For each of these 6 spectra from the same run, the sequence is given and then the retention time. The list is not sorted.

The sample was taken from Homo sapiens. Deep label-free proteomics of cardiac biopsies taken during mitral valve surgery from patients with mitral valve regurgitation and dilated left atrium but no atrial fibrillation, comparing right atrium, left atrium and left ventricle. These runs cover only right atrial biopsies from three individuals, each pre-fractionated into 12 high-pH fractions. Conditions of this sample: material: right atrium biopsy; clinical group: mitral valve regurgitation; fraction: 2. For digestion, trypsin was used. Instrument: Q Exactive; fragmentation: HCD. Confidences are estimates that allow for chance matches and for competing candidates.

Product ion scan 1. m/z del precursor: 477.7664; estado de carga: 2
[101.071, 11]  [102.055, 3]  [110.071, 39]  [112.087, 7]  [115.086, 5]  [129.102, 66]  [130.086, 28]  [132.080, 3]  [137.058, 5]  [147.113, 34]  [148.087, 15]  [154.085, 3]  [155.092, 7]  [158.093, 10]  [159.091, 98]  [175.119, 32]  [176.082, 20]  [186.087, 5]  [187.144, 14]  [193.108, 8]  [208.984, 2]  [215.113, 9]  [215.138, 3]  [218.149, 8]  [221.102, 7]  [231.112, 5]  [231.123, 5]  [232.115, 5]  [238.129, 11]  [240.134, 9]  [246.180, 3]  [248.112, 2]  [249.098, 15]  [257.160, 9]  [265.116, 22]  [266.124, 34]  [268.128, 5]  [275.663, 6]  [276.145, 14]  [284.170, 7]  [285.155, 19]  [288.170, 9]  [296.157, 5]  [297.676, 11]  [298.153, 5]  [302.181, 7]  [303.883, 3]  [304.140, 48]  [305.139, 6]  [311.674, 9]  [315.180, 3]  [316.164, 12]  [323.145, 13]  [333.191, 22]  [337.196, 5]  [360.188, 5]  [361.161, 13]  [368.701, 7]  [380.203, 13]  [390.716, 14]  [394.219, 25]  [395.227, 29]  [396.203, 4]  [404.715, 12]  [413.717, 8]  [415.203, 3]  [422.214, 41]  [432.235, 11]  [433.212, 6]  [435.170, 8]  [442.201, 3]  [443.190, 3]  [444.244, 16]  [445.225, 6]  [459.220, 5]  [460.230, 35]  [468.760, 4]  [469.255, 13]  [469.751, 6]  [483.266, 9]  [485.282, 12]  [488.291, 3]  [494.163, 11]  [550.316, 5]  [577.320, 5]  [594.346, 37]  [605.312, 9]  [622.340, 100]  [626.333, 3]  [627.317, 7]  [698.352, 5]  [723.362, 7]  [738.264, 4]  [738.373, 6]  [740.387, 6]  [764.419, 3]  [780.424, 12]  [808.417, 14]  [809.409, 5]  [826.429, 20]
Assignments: y1 +K at 147.113, y2 +W at 333.191, y5 +RNH at 740.387, b2 +TL at 215.138, b4 +RN at 485.282, b5 +H at 622.340, b5^2 at 311.674, b6 +W at 808.417, b6^2 at 404.715, y1-18 at 129.102, y1-17 at 130.086, y2-18 at 315.180, y2-17 at 316.164, y5-17 at 723.362, b5-17 at 605.312, b6-17^2 at 396.203, a2 at 187.144, a5 at 594.346, a6 at 780.424, parent-18^2 at 468.760, parent-17^2 at 469.255, imm. H at 110.071, imm. R-17 at 112.087, imm. W at 159.091
Proposed peptide: TLRNHWK (prob. 90%)
tR = 7.2 min

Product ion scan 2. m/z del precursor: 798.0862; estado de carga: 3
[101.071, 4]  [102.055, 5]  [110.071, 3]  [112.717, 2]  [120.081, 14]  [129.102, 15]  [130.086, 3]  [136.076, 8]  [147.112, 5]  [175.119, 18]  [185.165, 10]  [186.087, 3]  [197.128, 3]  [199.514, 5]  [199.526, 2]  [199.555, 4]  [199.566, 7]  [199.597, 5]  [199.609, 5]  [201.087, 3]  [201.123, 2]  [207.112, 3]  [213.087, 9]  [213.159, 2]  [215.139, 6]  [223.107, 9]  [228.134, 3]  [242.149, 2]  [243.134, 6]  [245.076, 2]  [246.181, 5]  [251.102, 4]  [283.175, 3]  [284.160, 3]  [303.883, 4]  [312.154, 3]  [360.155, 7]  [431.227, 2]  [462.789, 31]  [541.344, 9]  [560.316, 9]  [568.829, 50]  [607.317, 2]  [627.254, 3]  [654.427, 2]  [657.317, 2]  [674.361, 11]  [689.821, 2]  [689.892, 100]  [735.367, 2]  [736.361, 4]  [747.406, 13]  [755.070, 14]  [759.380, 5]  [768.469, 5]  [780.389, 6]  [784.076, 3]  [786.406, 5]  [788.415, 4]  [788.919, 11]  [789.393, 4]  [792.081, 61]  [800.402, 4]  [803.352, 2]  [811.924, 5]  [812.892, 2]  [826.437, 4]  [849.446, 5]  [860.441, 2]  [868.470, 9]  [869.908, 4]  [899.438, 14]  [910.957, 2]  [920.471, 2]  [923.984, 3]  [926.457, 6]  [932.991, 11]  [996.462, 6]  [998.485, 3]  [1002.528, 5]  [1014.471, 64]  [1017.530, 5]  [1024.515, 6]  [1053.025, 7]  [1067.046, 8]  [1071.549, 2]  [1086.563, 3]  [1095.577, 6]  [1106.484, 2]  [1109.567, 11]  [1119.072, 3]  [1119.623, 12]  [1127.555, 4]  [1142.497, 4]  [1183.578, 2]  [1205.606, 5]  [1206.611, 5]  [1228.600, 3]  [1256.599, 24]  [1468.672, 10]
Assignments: y1 +R at 175.119, y5 at 541.344, y6 +L at 654.427, y7 +N at 768.469, y8^2 +R at 462.789, y10^2 +PD at 568.829, y12^2 +IE at 689.892, y13^2 +D at 747.406, y14^2 +E at 811.924, y15^2 +L at 868.470, y16^2 +E at 932.991, y17^3 +R at 674.361, y19^3 +LE at 755.070, b2 +EL at 243.134, b5 +ERE at 657.317, b7 +LE at 899.438, b8 +D at 1014.471, b9 +I at 1127.555, b10 +E at 1256.599, b12 +PD at 1468.672, b13^2 +R at 812.892, b14^2 +N at 869.908, b15^2 +L at 926.457, b17^2 +PV at 1024.515, b18^2 +G at 1053.025, b19^2 +L at 1109.567, y10-17 at 1119.623, y10-17^2 at 560.316, y16-18^2 at 923.984, y17-17^2 at 1002.528, y18-17^2 at 1067.046, b8-18 at 996.462, a1 at 102.055, a2 at 215.139, a10 at 1228.600, parent-18^3 at 792.081, int PV at 197.128, int PD at 213.087, int NL at 228.134, int ED at 245.076
Proposed peptide: ELERELEDIEPDRNLPVGLR (prob. 99%)
tR = 50.7 min

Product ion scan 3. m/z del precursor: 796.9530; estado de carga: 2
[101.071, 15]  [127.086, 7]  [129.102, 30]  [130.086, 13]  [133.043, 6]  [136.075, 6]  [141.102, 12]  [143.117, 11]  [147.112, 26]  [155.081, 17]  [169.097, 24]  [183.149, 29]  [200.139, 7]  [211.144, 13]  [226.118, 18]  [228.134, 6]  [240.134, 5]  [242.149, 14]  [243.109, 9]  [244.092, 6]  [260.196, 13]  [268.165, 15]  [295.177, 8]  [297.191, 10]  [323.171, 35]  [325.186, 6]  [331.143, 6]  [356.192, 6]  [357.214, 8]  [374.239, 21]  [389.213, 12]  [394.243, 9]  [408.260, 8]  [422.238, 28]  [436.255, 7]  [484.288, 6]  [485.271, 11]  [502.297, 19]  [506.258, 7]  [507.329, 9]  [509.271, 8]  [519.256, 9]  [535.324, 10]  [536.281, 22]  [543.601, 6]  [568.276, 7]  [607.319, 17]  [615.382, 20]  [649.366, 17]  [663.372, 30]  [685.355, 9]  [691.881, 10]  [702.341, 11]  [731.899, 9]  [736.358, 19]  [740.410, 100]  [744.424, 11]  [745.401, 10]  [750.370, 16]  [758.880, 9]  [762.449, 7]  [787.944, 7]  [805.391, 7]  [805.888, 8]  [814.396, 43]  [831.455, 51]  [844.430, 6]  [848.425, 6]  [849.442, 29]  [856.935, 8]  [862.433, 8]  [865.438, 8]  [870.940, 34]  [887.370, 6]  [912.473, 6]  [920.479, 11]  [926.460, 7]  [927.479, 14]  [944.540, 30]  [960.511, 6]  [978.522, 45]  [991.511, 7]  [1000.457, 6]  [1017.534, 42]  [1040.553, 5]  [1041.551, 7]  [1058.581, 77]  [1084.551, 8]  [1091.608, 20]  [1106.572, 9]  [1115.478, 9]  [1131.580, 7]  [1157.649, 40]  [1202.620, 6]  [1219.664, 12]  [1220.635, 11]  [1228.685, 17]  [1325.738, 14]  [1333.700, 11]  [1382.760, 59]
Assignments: y1 +K at 147.112, y2 +I at 260.196, y3 +N at 374.239, y4 +Q at 502.297, y5 +I at 615.382, y6 +E at 744.424, y7 +S at 831.455, y8 +L at 944.540, y9 +N at 1058.581, y10 +V at 1157.649, y11 +A at 1228.685, y12 +P at 1325.738, y12^2 at 663.372, y13 +G at 1382.760, y13^2 at 691.881, y14^2 +P at 740.410, b2 +LP at 211.144, b3 +G at 268.165, b5 +PA at 436.255, b6 +V at 535.324, b7 +N at 649.366, b8 +L at 762.449, b10 +SE at 978.522, b11 +I at 1091.608, b12 +Q at 1219.664, b13 +N at 1333.700, y1-18 at 129.102, y1-17 at 130.086, y3-17 at 357.214, y4-18 at 484.288, y4-17 at 485.271, y9-17 at 1041.551, y14-17^2 at 731.899, b10-18 at 960.511, a2 at 183.149, a5 at 408.260, a6 at 507.329, parent-18^2 at 787.944, int PG-28 at 127.086, int PA-28 at 141.102, int PG at 155.081, int PA at 169.097, int NL-28 at 200.139, int GPA at 226.118, int NL at 228.134, int IQ at 242.149, int QN at 243.109, int PGPA at 323.171, int GPAV at 325.186, int IQN at 356.192, int PGPAV at 422.238, int PGPAVN at 536.281, imm. Q at 101.071
Proposed peptide: LPGPAVNLSEIQNIK (prob. 99%)
tR = 52.4 min

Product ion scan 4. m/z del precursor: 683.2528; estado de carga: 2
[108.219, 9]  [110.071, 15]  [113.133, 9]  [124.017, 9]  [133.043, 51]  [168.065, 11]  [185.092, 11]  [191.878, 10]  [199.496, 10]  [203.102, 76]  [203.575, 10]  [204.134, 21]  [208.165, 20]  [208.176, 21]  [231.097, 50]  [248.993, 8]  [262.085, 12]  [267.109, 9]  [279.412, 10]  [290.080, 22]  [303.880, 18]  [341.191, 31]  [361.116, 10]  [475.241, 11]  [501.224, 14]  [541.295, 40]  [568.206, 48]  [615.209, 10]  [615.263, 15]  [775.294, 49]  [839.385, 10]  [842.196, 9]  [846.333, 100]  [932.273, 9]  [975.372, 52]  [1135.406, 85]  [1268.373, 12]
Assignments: y2 +GK at 204.134, y3 +H at 341.191, y4 +C(+57.02) at 501.224, y5 +N at 615.263, y6 +C(+57.02) at 775.294, y7 +A at 846.333, y8 +E at 975.372, y9 +C(+57.02) at 1135.406, y9^2 at 568.206, b2 +TE at 231.097, a2 at 203.102, int EC(+57.02)-28 at 262.085, int EC(+57.02) at 290.080, int C(+57.02)EA at 361.116, imm. H at 110.071, imm. C(cam) at 133.043
Proposed peptide: TEC(+57.02)EAC(+57.02)NC(+57.02)HGK (prob. 99%)
tR = 3.4 min

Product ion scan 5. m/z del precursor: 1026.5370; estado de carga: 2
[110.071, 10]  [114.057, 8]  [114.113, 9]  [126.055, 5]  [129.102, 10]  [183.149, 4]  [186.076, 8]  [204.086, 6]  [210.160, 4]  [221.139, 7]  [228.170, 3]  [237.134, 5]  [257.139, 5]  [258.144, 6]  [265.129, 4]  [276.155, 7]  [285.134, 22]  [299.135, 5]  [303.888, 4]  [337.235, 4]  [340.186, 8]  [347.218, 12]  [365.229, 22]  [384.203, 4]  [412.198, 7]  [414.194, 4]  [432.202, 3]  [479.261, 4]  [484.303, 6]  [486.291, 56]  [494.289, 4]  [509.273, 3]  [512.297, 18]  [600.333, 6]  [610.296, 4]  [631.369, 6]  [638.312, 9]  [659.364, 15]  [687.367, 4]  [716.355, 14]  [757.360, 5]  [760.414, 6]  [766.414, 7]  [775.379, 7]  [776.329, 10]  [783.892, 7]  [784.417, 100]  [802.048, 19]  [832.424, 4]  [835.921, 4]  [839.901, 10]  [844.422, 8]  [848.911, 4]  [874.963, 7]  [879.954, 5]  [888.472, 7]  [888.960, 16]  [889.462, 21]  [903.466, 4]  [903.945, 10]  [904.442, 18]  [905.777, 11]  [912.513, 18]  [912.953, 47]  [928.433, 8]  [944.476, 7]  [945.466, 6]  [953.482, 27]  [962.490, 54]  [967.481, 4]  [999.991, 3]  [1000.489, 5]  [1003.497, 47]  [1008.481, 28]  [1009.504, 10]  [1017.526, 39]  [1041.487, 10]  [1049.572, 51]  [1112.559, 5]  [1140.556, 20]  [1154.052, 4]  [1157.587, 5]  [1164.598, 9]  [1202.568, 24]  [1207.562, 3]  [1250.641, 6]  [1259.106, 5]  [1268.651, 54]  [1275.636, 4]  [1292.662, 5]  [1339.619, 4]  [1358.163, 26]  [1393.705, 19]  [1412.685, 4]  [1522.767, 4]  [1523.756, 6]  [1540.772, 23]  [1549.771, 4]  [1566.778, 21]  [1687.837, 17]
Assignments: y2 +EK at 276.155, y4 +PL at 486.291, y5 +N at 600.333, y6 +S at 687.367, y7 +P at 784.417, y8 +K at 912.513, y9 +H at 1049.572, y10 +D at 1164.598, y11 +Q at 1292.662, y12 +T at 1393.705, y13 +F at 1540.772, y14 +F at 1687.837, y14^2 at 844.422, y15^2 +H at 912.953, y16^2 +V at 962.490, b2 +KV at 228.170, b3 +H at 365.229, b4 +F at 512.297, b5 +F at 659.364, b6 +T at 760.414, b7 +Q at 888.472, b8 +D at 1003.497, b9 +H at 1140.556, b10 +K at 1268.651, b13 +PSN at 1566.778, b13^2 at 783.892, b14^2 +P at 832.424, b15^2 +L at 888.960, b16^2 +E at 953.482, y1-18 at 129.102, y2-18 at 258.144, y7-18 at 766.414, y11-17 at 1275.636, y13-18 at 1522.767, y13-17 at 1523.756, y15-18^2 at 903.945, y15-17^2 at 904.442, b2-18 at 210.160, b3-18 at 347.218, b4-18 at 494.289, b10-18 at 1250.641, b13-17^2 at 775.379, b15-18^2 at 879.954, b16-18^2 at 944.476, a3 at 337.235, a4 at 484.303, a5 at 631.369, a9 at 1112.559, parent-18^2 at 1017.526, int VH at 237.134, int HF-28 at 257.139, int HF at 285.134, int PSN at 299.135, int PLE at 340.186, int VHF at 384.203, int HFF at 432.202, int PSNPL at 509.273, int PSNPLE at 638.312, imm. H at 110.071, b15^2 M+1 at 889.462
Proposed peptide: KVHFFTQDHKPSNPLEK (prob. 99%)
tR = 24.4 min

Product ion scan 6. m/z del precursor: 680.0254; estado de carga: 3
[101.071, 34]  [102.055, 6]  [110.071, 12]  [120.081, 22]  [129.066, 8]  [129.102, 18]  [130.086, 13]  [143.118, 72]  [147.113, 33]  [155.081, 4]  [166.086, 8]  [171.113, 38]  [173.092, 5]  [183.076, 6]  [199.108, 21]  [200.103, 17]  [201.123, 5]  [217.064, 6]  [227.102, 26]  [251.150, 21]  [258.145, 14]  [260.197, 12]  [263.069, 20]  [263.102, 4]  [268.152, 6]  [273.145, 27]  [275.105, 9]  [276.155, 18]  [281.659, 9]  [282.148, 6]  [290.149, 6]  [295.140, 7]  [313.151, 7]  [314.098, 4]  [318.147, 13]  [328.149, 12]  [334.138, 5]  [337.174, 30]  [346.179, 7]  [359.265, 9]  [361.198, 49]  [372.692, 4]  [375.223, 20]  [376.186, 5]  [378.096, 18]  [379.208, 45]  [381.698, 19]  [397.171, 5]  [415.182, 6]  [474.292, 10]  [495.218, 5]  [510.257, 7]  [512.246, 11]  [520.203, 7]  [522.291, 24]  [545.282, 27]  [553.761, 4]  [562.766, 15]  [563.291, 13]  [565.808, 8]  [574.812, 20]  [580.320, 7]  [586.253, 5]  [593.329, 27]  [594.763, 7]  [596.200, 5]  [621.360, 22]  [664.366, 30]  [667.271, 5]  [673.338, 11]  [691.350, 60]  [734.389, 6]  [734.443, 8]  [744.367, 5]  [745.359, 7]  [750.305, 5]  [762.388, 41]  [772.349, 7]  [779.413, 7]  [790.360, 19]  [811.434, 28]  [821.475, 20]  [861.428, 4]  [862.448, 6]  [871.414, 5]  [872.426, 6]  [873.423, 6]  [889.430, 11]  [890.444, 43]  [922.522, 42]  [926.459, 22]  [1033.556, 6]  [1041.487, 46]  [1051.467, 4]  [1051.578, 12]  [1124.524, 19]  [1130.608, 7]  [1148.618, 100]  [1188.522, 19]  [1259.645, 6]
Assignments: y1 +K at 147.113, y2 +L at 260.197, y3 +V at 359.265, y4 +D at 474.292, y5 +F at 621.360, y6 +I at 734.443, y7 +S at 821.475, y8 +T at 922.522, y10 +PE at 1148.618, y10^2 at 574.812, b2 +HL at 251.150, b3 +Q at 379.208, b5 +PS at 563.291, b5^2 at 282.148, b6 +Q at 691.350, b6^2 at 346.179, b7 +A at 762.388, b7^2 at 381.698, b8 +Q at 890.444, y1-18 at 129.102, y1-17 at 130.086, y9-18 at 1033.556, y10-18 at 1130.608, y10-18^2 at 565.808, y11-17 at 1259.645, b3-18 at 361.198, b5-18 at 545.282, b5-18^2 at 273.145, b6-18 at 673.338, b6-18^2 at 337.174, b7-17 at 745.359, b7-18^2 at 372.692, b8-17 at 873.423, a7 at 734.389, a8 at 862.448, int PE-28 at 199.108, int QA at 200.103, int SI at 201.123, int PE at 227.102, int FD at 263.102, int QPS-18 at 295.140, int QPS at 313.151, int PET at 328.149, int IFD at 376.186, int PETS at 415.182, int PSQAQ at 512.246, imm. Q at 101.071, imm. E at 102.055, imm. H at 110.071, imm. F at 120.081
Proposed peptide: HLQPSQAQPETSIFDVLK (prob. 99%)
Looks chimeric with: AVM(+15.99)DDFAAFVEK/2 at m/z 679.82, with b2 at 171.113, y2 at 276.155, b3 at 318.147, y3 at 375.223, y4 at 522.291, y5 at 593.329, y6 at 664.366, y7 at 811.434, y8 at 926.459, y9 at 1041.487, y10 at 1188.522
tR = 52.2 min